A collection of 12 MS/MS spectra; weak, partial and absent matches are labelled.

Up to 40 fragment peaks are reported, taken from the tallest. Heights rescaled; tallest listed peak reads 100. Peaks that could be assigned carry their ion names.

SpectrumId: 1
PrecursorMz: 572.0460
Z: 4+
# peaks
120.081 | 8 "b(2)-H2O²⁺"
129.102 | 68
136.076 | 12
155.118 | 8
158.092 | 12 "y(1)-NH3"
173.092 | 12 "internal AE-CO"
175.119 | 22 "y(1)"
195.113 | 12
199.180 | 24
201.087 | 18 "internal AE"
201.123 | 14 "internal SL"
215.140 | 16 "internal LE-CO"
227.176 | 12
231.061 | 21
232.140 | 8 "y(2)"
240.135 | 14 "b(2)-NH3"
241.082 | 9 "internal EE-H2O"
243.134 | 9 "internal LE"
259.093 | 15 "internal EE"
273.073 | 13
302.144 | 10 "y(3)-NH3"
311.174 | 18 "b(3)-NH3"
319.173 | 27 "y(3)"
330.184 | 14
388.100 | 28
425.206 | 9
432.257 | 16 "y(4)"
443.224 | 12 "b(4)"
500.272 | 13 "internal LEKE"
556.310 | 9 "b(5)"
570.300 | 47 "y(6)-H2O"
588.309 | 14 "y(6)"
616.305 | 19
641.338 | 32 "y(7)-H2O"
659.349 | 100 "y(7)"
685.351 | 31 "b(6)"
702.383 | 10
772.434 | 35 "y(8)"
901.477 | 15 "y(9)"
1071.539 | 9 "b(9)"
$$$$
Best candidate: KQADLEKEELAEELAS(-18.01)SLSGR
Match confidence: tentative
Competing matches: KQADLEKEELAEELASS(-18.01)LSGR, tentative
Localization is not certain.

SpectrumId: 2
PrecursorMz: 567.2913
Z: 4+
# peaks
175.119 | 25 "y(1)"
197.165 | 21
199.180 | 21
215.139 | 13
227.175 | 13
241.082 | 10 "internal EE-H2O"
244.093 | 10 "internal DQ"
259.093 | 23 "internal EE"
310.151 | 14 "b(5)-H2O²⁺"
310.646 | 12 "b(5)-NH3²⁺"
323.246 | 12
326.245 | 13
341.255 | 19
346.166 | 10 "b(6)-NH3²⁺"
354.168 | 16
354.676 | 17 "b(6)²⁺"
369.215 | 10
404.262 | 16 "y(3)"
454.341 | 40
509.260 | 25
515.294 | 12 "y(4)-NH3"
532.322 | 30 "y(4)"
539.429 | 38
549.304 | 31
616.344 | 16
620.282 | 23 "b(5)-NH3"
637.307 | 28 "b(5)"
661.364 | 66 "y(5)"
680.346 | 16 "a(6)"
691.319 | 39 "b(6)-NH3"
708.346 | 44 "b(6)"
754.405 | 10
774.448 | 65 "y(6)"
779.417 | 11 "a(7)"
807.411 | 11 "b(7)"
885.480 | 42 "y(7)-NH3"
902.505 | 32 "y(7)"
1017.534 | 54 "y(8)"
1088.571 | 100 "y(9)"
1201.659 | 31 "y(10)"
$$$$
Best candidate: QK(+27.99)HSQAVEELADQLEQTKR
Match confidence: good
Source protein: Myosin-9 (Myh9, Q8VDD5)
Position in protein: 1192-1210

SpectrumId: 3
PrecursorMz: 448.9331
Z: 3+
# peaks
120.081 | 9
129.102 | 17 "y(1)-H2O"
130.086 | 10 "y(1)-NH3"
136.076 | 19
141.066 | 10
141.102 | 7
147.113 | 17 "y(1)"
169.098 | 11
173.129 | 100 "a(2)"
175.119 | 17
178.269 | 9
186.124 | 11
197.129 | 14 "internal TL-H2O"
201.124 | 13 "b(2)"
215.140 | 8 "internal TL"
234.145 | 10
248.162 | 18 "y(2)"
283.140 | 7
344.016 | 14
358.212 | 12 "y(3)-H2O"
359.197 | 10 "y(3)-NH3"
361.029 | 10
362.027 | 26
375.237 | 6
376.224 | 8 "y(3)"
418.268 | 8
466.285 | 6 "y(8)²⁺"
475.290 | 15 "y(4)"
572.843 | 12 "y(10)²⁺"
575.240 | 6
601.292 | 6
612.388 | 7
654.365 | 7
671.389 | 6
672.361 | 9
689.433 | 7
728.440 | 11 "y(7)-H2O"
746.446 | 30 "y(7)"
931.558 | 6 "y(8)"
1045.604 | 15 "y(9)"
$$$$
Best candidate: SLVNK(+57.02)GTLVQTK
Match confidence: fair

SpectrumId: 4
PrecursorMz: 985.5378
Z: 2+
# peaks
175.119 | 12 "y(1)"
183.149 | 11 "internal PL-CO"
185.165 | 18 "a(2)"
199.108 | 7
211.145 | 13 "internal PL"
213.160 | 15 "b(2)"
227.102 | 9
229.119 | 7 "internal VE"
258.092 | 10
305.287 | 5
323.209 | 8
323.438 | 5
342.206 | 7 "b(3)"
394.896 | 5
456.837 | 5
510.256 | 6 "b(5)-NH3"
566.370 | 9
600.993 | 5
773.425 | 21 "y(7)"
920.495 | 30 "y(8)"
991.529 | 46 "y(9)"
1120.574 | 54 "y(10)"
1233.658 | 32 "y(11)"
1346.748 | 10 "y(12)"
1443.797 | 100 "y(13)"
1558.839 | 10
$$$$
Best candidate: IVEANPLLEAFGNAK(+27.99)TVR
Match confidence: good

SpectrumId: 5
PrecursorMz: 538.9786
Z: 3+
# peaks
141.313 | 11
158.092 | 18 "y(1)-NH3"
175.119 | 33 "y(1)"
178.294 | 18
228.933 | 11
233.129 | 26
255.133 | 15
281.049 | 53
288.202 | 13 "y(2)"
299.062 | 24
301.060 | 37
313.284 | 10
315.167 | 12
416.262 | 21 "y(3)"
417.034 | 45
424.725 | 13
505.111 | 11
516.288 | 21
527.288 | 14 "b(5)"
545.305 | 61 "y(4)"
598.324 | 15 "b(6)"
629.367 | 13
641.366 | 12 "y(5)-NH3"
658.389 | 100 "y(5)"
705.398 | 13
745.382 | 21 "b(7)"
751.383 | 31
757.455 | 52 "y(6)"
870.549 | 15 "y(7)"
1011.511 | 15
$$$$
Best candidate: (+26.02)-SGKLDAFLVLEQLR
Match confidence: good

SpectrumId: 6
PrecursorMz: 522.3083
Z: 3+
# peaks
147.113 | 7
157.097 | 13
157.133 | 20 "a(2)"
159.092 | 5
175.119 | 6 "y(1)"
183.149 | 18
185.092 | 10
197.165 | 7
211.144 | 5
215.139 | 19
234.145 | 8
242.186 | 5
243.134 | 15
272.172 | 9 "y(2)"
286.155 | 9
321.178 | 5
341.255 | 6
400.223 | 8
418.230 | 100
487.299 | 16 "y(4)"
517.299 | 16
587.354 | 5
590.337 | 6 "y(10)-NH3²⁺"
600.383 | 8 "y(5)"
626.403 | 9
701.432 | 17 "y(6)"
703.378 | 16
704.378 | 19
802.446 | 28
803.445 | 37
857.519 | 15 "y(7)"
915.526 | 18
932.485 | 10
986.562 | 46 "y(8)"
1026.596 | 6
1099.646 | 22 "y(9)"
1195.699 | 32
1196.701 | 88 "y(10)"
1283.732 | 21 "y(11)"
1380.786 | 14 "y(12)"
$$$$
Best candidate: ALPSPIEK(+27.99)TISKPR
Match confidence: good

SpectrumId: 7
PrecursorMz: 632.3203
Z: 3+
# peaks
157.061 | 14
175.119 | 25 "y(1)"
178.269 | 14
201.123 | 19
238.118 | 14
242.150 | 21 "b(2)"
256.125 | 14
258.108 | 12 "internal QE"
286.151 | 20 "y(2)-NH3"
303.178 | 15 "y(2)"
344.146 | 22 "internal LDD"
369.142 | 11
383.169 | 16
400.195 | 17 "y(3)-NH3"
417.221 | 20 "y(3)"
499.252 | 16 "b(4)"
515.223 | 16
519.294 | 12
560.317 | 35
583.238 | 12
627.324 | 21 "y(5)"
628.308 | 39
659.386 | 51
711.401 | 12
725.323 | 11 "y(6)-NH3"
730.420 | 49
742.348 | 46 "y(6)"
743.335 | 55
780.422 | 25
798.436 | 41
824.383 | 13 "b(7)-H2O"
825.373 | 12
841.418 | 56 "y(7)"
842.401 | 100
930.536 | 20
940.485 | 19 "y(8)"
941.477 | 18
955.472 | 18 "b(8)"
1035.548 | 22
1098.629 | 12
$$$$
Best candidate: LQQELDDLVVDLD(-18.01)NQR
Match confidence: fair
Competing matches: LQQELDDLVVD(-18.01)LDNQR, speculative
Localization is not certain.

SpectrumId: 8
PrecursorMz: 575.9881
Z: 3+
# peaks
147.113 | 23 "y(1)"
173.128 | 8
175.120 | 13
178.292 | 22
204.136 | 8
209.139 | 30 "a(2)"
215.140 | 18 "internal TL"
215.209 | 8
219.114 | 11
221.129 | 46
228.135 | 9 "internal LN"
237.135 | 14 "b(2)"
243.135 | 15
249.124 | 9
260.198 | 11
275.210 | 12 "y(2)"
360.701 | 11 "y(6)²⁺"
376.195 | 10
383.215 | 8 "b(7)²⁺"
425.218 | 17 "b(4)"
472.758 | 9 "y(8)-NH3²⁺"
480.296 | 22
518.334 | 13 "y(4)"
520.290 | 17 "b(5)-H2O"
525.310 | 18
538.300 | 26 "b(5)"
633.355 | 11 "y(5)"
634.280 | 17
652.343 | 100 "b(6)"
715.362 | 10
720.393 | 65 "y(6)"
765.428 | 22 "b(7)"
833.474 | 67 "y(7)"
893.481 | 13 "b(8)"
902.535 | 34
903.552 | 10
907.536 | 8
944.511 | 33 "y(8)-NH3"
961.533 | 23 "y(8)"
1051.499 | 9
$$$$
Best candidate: HVSTLNIQLSDSK(+27.99)KK
Match confidence: fair
Competing matches: HVSTLNIQLSDS(+27.99)KKK, speculative
Localization is not certain.
Source protein: Myosin-11 (Myh11, O08638)
Position in protein: 1365-1379

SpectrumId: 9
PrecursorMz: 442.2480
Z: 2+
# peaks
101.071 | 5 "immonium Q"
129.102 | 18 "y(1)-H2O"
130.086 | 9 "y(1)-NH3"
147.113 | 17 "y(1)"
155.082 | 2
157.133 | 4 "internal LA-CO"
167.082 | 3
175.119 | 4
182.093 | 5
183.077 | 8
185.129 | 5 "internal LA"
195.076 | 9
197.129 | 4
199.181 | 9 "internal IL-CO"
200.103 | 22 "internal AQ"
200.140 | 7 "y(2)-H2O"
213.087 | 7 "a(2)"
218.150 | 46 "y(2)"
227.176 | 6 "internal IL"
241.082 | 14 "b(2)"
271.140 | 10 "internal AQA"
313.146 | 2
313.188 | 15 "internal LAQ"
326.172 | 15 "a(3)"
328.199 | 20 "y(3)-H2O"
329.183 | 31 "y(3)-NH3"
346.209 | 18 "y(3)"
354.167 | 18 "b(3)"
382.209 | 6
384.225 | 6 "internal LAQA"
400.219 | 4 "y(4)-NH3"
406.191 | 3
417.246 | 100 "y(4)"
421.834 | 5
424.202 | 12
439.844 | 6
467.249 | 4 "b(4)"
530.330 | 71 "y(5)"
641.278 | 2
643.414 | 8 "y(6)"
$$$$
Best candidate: E(-18.01)EILAQAK
Match confidence: tentative
Competing matches: EE(-18.01)ILAQAK, tentative
Localization is not certain.

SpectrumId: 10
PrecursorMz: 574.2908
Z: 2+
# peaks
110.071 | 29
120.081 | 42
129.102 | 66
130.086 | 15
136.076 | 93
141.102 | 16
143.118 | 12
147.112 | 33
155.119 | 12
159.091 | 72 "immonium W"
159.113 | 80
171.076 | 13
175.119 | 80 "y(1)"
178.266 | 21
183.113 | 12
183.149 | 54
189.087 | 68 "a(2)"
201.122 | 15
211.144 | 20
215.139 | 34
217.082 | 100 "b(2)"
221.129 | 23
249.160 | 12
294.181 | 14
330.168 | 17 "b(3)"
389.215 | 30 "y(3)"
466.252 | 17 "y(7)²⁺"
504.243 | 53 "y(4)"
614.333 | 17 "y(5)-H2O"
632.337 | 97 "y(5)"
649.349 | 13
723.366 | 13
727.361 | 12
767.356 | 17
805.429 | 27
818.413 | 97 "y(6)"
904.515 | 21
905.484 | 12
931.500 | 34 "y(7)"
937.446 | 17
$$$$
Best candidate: SELWKDVDR
Match confidence: firm

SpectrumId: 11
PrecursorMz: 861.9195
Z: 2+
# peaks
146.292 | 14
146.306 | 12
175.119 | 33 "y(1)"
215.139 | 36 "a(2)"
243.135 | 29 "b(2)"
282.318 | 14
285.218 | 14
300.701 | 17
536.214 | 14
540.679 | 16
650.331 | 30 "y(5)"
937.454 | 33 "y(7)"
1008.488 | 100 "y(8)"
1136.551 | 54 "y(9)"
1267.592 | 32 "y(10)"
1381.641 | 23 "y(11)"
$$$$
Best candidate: LEVNMQAMK(+27.99)AQFER
Match confidence: good

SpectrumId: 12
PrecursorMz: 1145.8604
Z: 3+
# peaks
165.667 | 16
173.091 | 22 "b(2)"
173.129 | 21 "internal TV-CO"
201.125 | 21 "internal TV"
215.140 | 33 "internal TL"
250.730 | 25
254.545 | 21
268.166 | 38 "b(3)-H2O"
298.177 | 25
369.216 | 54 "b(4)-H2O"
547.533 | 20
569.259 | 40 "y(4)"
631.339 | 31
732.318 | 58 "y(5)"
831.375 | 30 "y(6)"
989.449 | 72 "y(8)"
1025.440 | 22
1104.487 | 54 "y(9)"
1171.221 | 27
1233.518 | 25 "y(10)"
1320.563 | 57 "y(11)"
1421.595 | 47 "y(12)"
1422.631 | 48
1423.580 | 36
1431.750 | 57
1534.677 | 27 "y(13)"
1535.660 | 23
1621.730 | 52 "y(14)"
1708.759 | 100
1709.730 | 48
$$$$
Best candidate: ATLTVDQSSSTAYMQLNSLTSEDSAVYYC(+57.02)AR at M+3
Match confidence: good

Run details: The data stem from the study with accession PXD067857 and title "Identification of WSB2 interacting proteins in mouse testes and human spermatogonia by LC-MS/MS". Organisms in this study: Homo sapiens and Mus musculus. Sample conditions: material: testis lysate; treatment: control IgG pull-down. Cleavage enzyme: trypsin. Mass spectrometer used: Orbitrap Fusion Lumos. Fragments with a clear isotope pattern were recalculated as singly charged ions.